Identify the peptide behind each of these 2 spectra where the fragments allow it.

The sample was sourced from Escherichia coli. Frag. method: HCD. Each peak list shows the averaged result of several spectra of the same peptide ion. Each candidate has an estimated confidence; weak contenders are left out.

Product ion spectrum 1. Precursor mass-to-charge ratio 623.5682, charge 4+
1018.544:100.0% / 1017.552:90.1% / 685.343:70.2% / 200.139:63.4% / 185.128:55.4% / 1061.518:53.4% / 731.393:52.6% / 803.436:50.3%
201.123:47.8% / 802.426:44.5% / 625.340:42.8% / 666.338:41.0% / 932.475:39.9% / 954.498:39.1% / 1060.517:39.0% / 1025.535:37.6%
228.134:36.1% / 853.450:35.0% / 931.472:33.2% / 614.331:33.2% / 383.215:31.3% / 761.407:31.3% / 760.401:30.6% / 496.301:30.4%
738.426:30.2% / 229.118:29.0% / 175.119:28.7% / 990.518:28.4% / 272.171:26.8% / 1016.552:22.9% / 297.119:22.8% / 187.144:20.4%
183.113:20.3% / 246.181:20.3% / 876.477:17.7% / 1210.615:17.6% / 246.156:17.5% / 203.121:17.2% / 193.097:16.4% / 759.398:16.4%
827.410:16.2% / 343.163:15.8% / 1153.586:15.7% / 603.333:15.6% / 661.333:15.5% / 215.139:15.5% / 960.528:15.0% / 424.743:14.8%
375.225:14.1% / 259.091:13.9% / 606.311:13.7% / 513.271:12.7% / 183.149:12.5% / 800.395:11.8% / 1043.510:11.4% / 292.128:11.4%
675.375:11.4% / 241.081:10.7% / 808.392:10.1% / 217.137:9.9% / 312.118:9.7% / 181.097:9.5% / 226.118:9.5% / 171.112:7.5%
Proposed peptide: VMIH(cam)QPLGGYQGQATDIEIHAR
Confidence: possible
Other contenders: VM(cam)IHQPLGGYQGQATDIEIHAR (possible); (cam)-VMIHQPLGGYQGQATDIEIHAR (unlikely)
Localization is not certain.
Protein's organism: Escherichia coli
Interpreted peaks, taking the likeliest candidate: [(175.119, "y(1)"), (246.156, "y(2)"), (383.215, "y(3)"), (496.301, "y(4)"), (625.340, "y(5)"), (738.426, "y(6)"), (853.450, "y(7)"), (954.498, "y(8)"), (1025.535, "y(9)"), (513.271, "y(9)²⁺"), (1210.615, "y(11)"), (808.392, "y(15)²⁺"), (666.338, "b(5)"), (876.477, "b(7)"), (990.518, "b(9)"), (1153.586, "b(10)"), (203.121, "a(2)"), (228.134, "int(LGG)")]

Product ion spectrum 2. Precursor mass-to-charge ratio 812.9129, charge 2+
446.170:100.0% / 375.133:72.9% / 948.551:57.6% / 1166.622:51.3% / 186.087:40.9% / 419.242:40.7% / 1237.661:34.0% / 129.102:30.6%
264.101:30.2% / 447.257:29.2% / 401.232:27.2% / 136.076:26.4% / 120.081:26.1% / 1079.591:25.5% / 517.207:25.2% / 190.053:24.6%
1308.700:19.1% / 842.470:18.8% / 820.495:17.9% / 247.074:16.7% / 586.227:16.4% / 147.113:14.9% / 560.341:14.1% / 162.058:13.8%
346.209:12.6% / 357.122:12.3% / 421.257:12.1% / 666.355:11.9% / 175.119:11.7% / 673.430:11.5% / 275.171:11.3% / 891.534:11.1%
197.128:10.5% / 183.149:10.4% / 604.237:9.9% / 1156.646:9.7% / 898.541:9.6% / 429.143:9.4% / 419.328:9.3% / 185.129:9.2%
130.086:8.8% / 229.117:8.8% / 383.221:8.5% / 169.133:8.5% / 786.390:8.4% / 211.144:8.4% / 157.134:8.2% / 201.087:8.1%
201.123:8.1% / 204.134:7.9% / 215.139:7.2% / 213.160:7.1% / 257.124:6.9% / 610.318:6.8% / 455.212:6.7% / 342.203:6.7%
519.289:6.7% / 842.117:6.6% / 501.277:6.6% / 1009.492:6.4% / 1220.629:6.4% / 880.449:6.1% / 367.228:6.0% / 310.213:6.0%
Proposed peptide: MGQAASMGAFLLTAGAK
Confidence: confident
Other contenders: none found
PTMs: none | Monoisotopic mass: 1623.8113 Da | Backbone bonds with an ion: 13 of 16 | Protein's organism: Escherichia coli
Interpreted peaks: [(147.113, "y(1)"), (275.171, "y(3)"), (346.209, "y(4)"), (447.257, "y(5)"), (560.341, "y(6)"), (673.430, "y(7)"), (820.495, "y(8)"), (891.534, "y(9)"), (948.551, "y(10)"), (1079.591, "y(11)"), (1166.622, "y(12)"), (1237.661, "y(13)"), (1308.700, "y(14)"), (129.102, "y(1)-H2O"), (130.086, "y(1)-NH3"), (201.123, "y(2)-NH3"), (1220.629, "y(13)-NH3"), (257.124, "int(GQA)"), (120.081, "immonium F")]